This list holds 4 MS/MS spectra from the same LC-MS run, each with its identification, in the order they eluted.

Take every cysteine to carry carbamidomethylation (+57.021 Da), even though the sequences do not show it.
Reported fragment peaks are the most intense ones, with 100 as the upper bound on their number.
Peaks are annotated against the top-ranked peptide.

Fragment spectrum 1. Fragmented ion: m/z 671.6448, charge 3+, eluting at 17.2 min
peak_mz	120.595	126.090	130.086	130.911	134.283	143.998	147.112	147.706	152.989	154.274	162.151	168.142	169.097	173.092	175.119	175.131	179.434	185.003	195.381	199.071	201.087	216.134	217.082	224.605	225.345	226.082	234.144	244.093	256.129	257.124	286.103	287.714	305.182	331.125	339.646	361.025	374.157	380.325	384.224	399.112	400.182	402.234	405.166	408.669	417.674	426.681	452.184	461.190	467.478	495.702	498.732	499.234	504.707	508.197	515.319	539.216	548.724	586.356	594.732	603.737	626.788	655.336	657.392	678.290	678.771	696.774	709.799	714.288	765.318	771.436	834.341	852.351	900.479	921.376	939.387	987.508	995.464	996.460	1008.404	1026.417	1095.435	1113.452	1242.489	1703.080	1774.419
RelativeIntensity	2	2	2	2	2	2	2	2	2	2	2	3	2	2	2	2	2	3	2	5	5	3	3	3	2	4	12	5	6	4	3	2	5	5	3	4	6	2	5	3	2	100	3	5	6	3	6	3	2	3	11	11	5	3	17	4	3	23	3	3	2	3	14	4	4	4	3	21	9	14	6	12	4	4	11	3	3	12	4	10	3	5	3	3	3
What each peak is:
  147.112 y1 +K
  234.144 y2 +S
  305.182 y3 +A
  402.234 y4 +P
  515.319 y5 +I
  586.356 y6 +A
  657.392 y7 +A
  771.436 y8 +N
  900.479 y9 +E
  987.508 y10 +S
  678.290 b6
  339.646 b6^2+
  765.318 b7 +S
  852.351 b8 +S
  426.681 b8^2+
  939.387 b9 +S
  1026.417 b10 +S
  1113.452 b11 +S
  1242.489 b12 +E
  678.771 b13^2+ +N
  714.288 b14^2+ +A
  130.086 y1-17
  216.134 y2-18
  384.224 y4-18
  374.157 b7-18^2+
  834.341 b8-18
  417.674 b8-18^2+
  921.376 b9-18
  461.190 b9-18^2+
  1008.404 b10-18
  504.707 b10-18^2+
  1095.435 b11-18
  169.097 int. PA
  199.071 int. SE-18
  217.082 int. SE
  226.082 int. EN-18
  244.093 int. EN
  256.129 int. PAS
  257.124 int. NAA
  331.125 int. SEN
Possible identities:
- M(ox)ADRSTSSSSSENAAIPASK (confidence 99%)
Chemical formula: C78H133N25O35S
Precursor error: +0.5 ppm

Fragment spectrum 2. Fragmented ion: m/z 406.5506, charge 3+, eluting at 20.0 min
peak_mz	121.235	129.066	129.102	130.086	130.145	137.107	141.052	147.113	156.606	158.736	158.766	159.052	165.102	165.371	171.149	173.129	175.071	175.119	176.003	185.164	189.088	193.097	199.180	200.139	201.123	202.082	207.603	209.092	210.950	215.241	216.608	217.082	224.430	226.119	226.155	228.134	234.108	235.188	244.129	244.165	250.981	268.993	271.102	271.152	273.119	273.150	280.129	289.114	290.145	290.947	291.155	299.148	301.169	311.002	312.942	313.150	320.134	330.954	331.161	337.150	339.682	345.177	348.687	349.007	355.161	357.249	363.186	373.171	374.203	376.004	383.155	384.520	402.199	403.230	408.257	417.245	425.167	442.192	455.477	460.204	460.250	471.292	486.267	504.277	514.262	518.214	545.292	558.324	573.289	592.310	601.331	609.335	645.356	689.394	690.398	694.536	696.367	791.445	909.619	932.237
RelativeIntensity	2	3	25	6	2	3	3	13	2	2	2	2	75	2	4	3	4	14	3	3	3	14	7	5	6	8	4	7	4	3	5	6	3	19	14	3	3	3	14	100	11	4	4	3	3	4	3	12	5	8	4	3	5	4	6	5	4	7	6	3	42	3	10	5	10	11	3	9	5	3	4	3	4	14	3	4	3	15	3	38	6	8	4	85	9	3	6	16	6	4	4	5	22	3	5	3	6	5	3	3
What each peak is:
  147.113 y1 +K
  244.165 y2 +P
  357.249 y3 +I
  471.292 y4 +N
  558.324 y5 +S
  645.356 y6 +S
  244.129 b2 +DK
  331.161 b3 +S
  460.204 b4 +E
  573.289 b5 +I
  129.102 y1-18
  130.086 y1-17
  226.155 y2-18
  271.152 y5-17^2+
  226.119 b2-18
  313.150 b3-18
  442.192 b4-18
  545.292 a5
  271.102 int. SSN-18
  289.114 int. SSN
  345.177 int. KSE
  402.199 int. ISSN
Possible identities:
- DKSEISSNIPK (confidence 99%)
Chemical formula: C51H88N14O20
Precursor error: +0.0 ppm

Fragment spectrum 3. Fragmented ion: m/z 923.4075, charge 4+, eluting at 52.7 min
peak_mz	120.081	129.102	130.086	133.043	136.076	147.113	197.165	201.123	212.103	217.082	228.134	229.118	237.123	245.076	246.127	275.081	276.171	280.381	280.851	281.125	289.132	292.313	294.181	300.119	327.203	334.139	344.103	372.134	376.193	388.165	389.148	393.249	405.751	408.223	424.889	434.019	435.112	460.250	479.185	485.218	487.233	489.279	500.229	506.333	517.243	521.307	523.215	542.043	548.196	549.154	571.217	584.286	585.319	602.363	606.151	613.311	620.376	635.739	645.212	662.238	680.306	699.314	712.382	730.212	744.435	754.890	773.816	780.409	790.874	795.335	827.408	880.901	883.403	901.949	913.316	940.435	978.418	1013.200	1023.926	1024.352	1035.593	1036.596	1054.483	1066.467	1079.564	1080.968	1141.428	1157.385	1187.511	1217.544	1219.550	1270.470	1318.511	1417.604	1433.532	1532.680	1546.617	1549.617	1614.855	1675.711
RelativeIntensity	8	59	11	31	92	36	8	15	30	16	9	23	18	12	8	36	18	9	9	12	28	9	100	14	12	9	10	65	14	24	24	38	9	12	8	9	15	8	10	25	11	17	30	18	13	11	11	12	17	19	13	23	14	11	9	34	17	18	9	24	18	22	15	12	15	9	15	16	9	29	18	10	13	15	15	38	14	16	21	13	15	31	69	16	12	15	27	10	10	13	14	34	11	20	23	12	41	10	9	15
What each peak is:
  147.113 y1 +K
  294.181 y2 +F
  393.249 y3 +V
  506.333 y4 +L
  620.376 y5 +N
  780.409 y6 +C
  940.435 y7 +C
  1054.483 y8 +N
  1217.544 y9 +Y
  1532.680 y12 +VDT
  229.118 b2 +LD
  389.148 b3 +C
  517.243 b4 +K
  680.306 b5 +Y
  795.335 b6 +D
  1141.428 b9 +CAD
  571.217 b9^2+
  1270.470 b10 +E
  635.739 b10^2+
  1433.532 b11 +Y
  1546.617 b12 +I
  773.816 b12^2+
  129.102 y1-18
  130.086 y1-17
  276.171 y2-18
  201.123 a2
  327.203 int. NLV
  372.134 int. PNC
  388.165 int. NCI
  435.112 int. NCC
  485.218 int. PNCI
  487.233 int. NCIV
  500.229 int. KPNC
  548.196 int. CCNL
  549.154 int. NCCN
  584.286 int. PNCIV
  699.314 int. PNCIVD
  120.081 immonium F
  133.043 immonium C(cam)
  136.076 immonium Y
Possible identities:
- LDCKYDCADEYIKPNCIVDTYNCCNLVFK (confidence 99%)
Chemical formula: C158H240N40O52S5
Precursor error: +1.1 ppm

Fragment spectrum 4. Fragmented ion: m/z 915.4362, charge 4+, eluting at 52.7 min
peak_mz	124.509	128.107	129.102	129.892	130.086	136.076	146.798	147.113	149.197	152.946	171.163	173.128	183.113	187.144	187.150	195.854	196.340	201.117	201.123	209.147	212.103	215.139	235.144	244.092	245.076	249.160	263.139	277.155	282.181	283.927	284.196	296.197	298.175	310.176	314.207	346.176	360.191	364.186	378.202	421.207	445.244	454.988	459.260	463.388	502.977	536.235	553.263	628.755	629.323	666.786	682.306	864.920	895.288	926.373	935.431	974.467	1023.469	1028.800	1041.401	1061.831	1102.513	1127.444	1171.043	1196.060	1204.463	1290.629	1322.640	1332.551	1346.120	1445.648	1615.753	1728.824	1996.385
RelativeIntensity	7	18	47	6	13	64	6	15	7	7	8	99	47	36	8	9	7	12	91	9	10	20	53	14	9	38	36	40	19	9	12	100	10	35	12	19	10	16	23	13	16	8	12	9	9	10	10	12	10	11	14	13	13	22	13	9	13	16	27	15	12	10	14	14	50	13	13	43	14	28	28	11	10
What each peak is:
  147.113 y1 +K
  310.176 y2 +Y
  553.263 y4 +NE
  682.306 y5 +E
  926.373 y7 +ED
  1041.401 y8 +D
  1204.463 y9 +Y
  1332.551 y10 +K
  666.786 y10^2+
  1445.648 y11 +L
  1615.753 y13 +GL
  1728.824 y14 +L
  864.920 y14^2+
  201.123 b2 +VT
  314.207 b3 +I
  129.102 y1-18
  130.086 y1-17
  421.207 y3-18
  536.235 y4-17
  183.113 b2-18
  296.197 b3-18
  459.260 b4-18
  173.128 a2
  187.144 int. TI-28
  215.139 int. TI
  235.144 int. YV-28
  244.092 int. EN
  245.076 int. DE
  249.160 int. IY-28
  263.139 int. YV
  277.155 int. IY
  284.196 int. LGL
  346.176 int. YVT-18
  360.191 int. TIY-18
  364.186 int. YVT
  378.202 int. TIY
  136.076 immonium Y
Possible identities:
- VTIYVTVENGENHNM(ox)NVLGLLKYDEDENEYK (confidence 90%)
Chemical formula: C159H244N40O57S
Precursor error: +0.3 ppm

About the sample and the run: The proteins were cleaved with trypsin. The spectra were recorded on Q Exactive.